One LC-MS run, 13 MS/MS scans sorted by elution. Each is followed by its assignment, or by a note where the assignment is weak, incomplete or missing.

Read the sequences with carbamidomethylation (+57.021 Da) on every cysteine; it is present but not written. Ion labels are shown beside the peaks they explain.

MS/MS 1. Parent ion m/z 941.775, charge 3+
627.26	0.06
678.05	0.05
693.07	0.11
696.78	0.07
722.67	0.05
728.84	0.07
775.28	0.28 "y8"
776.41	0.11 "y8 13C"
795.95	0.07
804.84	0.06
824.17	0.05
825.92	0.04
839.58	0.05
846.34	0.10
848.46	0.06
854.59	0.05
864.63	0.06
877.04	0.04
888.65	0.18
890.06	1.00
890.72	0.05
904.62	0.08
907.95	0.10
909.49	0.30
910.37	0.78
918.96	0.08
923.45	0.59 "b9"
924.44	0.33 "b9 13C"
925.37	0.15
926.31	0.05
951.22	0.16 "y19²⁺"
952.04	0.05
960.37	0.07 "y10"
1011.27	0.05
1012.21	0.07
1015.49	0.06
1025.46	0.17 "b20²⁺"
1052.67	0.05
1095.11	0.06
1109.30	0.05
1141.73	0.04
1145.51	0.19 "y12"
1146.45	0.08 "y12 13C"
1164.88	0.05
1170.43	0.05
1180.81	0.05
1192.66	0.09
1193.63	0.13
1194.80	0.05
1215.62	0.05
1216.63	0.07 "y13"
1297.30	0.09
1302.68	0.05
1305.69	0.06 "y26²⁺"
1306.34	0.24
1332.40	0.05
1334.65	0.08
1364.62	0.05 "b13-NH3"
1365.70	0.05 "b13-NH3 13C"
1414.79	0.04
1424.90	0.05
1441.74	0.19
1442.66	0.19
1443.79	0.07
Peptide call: GRPQGPSQDSSRQPQ(deam)AGQGQPSQSGSGR (very weak, 35%) or GRPQGPSQDSSRQ(deam)PQAGQGQPSQSGSGR (very weak, 35%) or GRPQGPSQDSSRQPQAGQGQ(deam)PSQSGSGR (very weak, 10%)

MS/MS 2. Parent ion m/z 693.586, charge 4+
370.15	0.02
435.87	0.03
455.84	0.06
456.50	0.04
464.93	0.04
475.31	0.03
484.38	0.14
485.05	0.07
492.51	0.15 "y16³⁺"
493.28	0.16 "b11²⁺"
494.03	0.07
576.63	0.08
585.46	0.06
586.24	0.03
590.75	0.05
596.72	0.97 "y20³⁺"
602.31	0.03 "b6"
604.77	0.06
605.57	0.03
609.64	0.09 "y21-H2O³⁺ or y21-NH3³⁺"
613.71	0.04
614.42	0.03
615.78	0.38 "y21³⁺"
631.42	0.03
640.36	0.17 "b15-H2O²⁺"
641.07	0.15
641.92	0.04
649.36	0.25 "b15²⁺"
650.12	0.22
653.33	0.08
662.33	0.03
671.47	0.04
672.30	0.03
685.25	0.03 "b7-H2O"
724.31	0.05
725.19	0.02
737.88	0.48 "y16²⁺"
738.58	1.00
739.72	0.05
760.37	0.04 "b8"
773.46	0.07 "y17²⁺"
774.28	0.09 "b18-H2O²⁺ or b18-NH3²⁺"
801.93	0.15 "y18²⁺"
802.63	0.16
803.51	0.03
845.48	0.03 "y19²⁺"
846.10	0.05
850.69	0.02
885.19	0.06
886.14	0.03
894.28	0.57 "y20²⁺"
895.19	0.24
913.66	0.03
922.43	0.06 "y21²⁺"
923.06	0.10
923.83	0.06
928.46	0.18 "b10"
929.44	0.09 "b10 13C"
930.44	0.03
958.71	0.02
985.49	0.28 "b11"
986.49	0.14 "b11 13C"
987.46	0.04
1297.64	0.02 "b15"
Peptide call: SGDRGETGPAGPSGAP(ox)GPAGARGAP(ox)GPQGPR (very weak, 30%)

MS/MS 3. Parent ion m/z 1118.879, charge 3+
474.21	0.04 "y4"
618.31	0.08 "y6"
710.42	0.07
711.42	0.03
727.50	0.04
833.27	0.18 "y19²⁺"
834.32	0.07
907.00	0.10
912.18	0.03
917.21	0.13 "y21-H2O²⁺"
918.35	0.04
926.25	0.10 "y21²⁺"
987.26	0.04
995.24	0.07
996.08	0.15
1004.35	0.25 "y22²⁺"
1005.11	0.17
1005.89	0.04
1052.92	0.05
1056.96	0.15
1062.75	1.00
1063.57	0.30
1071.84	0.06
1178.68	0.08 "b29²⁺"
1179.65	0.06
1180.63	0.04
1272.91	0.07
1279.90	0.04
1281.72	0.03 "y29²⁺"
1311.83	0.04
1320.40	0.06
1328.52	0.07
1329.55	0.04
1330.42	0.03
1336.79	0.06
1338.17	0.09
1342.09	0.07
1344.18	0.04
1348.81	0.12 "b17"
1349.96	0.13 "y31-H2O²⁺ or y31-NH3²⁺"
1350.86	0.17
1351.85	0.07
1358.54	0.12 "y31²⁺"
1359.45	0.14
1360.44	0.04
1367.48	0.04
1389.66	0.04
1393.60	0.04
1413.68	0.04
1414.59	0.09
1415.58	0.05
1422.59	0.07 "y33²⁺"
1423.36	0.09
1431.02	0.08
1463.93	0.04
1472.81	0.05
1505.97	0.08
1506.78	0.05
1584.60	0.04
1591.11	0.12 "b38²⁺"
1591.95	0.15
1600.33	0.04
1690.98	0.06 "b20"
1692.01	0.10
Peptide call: GIP(ox)GAVGAPGPAGASGDRGEAGAAGPSGPAGPRGSP(ox)GER (very weak, 30%)

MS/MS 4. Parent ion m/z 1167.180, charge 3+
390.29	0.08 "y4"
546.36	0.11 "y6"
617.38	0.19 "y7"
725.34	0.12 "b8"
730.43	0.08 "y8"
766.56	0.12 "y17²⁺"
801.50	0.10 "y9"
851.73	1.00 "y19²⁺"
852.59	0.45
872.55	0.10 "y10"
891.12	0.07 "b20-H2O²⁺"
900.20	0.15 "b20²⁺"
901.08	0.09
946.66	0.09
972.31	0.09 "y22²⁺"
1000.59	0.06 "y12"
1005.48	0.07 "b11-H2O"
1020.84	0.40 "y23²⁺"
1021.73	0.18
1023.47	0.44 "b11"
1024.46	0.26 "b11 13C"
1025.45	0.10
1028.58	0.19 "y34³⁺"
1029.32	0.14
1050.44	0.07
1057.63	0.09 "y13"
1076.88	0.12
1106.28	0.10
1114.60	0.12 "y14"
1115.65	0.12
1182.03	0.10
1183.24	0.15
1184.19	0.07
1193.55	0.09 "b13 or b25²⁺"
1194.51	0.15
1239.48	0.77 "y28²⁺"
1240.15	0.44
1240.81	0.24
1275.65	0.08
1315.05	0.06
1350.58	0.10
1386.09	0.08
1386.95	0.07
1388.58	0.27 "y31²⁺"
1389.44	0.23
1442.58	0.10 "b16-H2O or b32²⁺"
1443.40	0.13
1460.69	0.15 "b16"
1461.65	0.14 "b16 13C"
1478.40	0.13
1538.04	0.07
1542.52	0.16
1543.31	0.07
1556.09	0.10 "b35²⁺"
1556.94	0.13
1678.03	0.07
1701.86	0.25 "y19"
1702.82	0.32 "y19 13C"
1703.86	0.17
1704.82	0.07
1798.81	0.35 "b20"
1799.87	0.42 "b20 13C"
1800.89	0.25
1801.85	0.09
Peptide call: GSEGSP(ox)GHP(ox)GQP(ox)GPP(ox)GPP(ox)GAP(ox)GPCCGGGAAAIAGVGGEK (very weak, 30%)

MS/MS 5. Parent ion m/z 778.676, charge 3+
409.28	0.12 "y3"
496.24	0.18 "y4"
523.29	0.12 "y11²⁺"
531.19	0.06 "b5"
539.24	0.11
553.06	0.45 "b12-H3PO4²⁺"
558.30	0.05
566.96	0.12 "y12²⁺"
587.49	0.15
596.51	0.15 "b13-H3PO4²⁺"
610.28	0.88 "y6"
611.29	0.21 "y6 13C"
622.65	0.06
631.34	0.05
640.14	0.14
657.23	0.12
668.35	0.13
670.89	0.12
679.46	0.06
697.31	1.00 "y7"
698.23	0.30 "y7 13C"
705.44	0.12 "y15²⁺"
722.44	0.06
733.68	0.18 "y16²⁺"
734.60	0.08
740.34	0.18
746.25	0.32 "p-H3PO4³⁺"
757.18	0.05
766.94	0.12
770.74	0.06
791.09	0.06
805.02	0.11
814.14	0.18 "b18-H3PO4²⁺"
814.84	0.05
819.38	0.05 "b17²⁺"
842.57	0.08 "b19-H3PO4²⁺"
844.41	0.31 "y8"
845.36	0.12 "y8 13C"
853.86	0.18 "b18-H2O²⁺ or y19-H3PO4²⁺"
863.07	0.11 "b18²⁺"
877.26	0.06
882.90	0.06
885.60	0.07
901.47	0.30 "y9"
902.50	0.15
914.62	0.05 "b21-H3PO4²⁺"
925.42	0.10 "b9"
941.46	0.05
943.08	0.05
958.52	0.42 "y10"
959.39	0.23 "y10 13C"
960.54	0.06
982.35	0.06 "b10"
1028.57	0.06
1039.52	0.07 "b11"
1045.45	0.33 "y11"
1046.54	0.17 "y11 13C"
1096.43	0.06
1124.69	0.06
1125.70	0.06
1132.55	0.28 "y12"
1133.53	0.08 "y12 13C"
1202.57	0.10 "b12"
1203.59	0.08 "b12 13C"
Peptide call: VSSTRGS(ph)LGGGYSSGGFSGGSFSR (weak, 50%) or VS(ph)STRGSLGGGYSSGGFSGGSFSR (very weak, 20%) or VSS(ph)TRGSLGGGYSSGGFSGGSFSR (very weak, 15%)

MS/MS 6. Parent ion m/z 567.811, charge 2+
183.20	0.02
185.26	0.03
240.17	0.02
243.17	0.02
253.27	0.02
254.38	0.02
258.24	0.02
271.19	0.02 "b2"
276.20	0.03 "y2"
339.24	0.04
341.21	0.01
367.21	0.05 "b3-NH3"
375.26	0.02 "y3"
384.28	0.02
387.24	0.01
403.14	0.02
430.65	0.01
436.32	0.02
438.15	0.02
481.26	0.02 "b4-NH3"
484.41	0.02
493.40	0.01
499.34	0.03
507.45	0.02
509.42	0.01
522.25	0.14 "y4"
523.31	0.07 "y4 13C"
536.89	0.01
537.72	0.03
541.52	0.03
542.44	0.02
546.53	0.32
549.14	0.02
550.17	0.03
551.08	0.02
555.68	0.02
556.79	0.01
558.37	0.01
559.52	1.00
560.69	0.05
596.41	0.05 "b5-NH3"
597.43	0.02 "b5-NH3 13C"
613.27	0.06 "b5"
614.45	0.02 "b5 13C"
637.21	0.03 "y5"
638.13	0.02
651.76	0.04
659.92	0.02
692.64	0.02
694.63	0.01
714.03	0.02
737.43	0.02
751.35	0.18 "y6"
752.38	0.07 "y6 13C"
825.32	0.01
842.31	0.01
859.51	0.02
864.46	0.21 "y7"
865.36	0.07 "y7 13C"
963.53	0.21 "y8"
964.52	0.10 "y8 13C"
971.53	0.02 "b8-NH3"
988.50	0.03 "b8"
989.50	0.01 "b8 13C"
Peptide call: (carb)-KVINDFVEK (strong, 90%)

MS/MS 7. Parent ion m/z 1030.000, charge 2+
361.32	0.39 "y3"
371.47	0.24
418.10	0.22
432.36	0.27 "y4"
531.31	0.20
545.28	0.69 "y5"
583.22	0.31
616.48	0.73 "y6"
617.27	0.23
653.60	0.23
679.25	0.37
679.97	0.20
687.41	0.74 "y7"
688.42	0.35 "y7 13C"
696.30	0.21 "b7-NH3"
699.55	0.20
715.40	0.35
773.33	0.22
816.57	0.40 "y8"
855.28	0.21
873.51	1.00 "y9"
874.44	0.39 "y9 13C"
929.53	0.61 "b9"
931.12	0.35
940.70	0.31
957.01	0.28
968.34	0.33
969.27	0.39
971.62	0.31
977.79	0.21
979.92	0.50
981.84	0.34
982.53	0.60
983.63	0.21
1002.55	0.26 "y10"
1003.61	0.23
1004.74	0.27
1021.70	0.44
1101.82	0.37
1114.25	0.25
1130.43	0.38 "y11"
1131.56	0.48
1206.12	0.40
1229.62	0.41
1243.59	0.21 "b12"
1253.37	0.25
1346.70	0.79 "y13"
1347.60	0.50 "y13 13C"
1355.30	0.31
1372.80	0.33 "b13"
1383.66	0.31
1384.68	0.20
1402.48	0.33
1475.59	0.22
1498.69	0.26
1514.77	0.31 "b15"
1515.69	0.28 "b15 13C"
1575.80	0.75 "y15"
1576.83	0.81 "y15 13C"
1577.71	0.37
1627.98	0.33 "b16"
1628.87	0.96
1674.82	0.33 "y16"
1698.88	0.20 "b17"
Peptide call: LEAAVTQSEQQ(deam)GEAALADAR (moderate, 75%) or LEAAVTQSEQ(deam)QGEAALADAR (very weak, 20%)

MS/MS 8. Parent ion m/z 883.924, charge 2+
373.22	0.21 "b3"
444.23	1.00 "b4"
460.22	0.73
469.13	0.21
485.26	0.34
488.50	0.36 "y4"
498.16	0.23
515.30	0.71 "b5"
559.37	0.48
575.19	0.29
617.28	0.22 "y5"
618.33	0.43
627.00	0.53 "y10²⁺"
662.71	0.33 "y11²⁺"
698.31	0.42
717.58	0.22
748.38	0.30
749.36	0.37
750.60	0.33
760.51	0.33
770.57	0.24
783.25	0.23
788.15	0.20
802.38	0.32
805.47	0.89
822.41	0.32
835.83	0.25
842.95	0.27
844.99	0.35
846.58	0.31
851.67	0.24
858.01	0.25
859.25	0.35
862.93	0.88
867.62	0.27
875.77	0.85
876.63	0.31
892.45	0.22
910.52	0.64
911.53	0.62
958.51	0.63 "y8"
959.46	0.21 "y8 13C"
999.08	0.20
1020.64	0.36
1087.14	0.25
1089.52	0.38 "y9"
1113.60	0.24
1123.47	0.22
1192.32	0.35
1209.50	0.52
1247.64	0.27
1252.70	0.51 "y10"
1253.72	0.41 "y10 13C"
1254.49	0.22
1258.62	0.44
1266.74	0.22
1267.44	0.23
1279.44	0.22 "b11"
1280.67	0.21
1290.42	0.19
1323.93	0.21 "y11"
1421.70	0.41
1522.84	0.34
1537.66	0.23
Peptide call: (carb)-DVDAAYMNKVELEAR (strong, 85%)

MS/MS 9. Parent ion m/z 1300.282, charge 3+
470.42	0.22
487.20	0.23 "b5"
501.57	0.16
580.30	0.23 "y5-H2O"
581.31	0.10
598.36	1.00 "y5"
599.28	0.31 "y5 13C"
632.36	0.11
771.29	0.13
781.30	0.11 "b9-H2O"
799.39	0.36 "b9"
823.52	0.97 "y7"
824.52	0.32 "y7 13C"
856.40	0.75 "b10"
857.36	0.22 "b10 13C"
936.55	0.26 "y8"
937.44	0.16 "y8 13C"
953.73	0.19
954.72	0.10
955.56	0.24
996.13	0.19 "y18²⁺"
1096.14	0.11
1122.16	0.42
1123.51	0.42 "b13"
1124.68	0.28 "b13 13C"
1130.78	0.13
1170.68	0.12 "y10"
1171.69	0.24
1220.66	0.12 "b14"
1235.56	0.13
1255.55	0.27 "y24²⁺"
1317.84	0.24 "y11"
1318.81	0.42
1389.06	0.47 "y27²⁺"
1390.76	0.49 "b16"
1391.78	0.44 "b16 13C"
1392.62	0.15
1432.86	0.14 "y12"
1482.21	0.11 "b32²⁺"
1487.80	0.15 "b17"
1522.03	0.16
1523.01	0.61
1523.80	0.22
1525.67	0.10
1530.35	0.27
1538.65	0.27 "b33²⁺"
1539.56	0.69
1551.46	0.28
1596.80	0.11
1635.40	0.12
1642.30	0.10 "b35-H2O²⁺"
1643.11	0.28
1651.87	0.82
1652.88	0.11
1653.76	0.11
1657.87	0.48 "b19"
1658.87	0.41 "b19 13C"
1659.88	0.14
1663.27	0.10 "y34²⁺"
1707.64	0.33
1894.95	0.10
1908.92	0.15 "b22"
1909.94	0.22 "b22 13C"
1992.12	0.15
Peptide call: GRTGDSGPAGPP(ox)GPP(ox)GPP(ox)GPPGPPSGGYDFSFLPQPPQEK (very weak, 15%) or GRTGDSGPAGPP(ox)GPP(ox)GPPGPP(ox)GPPSGGYDFSFLPQPPQEK (very weak, 10%)

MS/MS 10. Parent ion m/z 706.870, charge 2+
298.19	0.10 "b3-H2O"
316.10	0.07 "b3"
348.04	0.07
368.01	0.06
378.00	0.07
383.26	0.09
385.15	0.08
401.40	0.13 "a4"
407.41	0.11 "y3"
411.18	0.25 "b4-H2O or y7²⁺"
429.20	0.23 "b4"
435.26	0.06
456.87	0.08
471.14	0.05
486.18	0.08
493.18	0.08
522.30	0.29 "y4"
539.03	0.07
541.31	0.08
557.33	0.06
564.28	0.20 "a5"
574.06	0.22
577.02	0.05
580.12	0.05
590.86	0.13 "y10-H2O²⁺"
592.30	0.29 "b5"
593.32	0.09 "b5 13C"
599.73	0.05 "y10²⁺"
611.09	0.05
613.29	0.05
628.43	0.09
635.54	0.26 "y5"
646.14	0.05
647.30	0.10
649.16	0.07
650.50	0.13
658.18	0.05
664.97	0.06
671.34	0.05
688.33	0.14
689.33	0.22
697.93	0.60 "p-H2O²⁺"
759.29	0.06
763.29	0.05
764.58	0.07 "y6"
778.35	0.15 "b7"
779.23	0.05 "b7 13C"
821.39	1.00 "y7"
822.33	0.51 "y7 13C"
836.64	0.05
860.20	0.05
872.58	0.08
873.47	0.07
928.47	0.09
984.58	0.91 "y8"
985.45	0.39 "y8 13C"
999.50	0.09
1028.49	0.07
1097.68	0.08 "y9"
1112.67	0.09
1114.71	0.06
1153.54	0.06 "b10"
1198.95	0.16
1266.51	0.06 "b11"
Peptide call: VDTLYGEIN(deam)FLK (very strong, 98%)

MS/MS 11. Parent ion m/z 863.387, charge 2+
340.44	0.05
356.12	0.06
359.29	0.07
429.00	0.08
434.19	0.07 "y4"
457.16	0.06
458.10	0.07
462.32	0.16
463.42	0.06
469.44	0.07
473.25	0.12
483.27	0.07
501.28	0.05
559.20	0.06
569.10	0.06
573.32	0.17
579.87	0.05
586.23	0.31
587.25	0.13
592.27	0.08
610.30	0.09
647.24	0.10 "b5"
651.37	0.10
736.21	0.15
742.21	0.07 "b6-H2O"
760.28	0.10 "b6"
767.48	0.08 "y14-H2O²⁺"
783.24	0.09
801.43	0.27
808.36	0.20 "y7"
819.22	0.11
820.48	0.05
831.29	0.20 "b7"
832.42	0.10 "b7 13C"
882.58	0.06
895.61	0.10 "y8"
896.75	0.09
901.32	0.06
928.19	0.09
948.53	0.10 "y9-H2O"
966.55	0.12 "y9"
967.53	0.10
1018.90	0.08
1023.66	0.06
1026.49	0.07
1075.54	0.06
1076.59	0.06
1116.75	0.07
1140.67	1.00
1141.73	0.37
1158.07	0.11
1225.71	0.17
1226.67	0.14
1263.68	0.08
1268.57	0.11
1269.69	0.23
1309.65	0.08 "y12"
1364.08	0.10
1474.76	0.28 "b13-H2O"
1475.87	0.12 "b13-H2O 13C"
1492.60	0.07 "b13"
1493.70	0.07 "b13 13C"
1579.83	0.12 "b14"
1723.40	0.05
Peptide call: (carb)-MEIDDLASNMETVSK (strong, 85%)

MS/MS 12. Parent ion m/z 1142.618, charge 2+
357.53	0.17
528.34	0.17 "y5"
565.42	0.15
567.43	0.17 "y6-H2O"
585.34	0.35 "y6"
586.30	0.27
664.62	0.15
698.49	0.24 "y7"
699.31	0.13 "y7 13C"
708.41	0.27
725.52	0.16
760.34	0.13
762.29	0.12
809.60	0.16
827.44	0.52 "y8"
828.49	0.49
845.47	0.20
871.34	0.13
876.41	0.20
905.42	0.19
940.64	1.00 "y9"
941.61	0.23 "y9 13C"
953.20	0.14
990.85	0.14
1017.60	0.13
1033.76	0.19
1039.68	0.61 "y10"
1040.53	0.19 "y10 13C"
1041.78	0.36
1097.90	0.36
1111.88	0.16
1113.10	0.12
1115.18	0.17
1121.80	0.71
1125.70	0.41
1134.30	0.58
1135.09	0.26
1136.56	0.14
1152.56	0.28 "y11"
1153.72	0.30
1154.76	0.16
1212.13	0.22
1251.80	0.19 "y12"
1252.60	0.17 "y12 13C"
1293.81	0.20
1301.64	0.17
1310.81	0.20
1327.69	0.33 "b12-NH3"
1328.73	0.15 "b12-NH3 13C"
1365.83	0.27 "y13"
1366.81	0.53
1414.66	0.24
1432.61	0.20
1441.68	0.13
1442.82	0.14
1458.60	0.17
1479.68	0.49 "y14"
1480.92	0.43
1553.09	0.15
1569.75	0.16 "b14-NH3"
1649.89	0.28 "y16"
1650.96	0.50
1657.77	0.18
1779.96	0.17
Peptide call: (carb)-KSDFNGLNNVLVIELGGNPLK (strong, 85%)

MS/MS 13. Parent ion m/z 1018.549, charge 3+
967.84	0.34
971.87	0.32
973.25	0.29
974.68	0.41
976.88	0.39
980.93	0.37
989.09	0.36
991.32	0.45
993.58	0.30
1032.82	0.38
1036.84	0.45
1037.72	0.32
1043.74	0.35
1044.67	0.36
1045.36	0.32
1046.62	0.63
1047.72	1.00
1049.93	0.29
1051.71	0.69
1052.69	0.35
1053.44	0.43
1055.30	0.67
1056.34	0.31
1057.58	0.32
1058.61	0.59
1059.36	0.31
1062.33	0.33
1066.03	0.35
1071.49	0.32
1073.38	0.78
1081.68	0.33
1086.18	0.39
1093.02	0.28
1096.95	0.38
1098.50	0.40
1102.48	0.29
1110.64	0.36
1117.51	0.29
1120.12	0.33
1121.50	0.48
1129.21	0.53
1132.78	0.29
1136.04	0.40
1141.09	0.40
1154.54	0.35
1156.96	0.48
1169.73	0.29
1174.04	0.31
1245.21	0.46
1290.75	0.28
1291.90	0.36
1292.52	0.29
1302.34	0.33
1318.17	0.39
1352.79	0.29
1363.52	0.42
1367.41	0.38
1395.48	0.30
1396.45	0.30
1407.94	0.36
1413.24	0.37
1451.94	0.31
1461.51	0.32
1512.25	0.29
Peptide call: unidentified

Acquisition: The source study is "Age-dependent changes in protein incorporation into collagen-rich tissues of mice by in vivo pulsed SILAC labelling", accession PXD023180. Sample organism: Mus musculus. Sample conditions: treatment: pulsed SILAC heavy lysine diet. The peptides come from proteins digested with trypsin. Tandem mass spectra were obtained by CID. Expect fragment mass errors of up to 0.5 m/z.